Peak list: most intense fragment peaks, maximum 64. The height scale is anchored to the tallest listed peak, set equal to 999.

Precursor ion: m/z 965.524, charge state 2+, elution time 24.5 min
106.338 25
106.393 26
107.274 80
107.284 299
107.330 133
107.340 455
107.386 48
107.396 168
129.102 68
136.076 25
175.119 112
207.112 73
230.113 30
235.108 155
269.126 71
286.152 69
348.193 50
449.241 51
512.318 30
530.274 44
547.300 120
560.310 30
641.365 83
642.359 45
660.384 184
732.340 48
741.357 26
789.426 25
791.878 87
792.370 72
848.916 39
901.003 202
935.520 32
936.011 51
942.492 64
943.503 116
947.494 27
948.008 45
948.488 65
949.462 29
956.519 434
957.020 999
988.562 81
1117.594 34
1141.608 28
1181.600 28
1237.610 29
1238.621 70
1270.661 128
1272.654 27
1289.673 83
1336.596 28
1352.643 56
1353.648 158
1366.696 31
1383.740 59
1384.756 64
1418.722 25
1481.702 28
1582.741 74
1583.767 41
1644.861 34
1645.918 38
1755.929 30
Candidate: ERIIETAEAKEIPFQR
Assignment confidence: 99%
Modified residues: none | Formula: C85H140N24O27 | Theoretical neutral mass: 1929.0320 Da | Explained intensity: 49% | Neutral mass: 1929.033 Da
Fragment assignments: 175.119 [y1], 547.300 [y4], 660.384 [y5], 789.426 [y6], 988.562 [y8], 1117.594 [y9], 1289.673 [y11], 1418.722 [y12], 901.003 [y15^2], 286.152 [b2], 512.318 [b4], 641.365 [b5], 942.492 [b8], 1141.608 [b10], 1270.661 [b11], 1383.740 [b12], 1755.929 [b15], 530.274 [y4-17], 1272.654 [y11-17], 269.126 [b2-17], 956.519 [prec-18^2], 957.020 [prec-17^2]

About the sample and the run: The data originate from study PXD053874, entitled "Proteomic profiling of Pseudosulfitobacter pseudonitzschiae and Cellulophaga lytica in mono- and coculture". Species listed for the study: Cellulophaga lytica and Pseudosulfitobacter pseudonitzschiae. Recorded for this sample: material: cells from agar colonies; medium: RMAR agar (1.2% agar). The proteins had been digested by trypsin. Instrument = Orbitrap Exploris 480; fragmentation = HCD.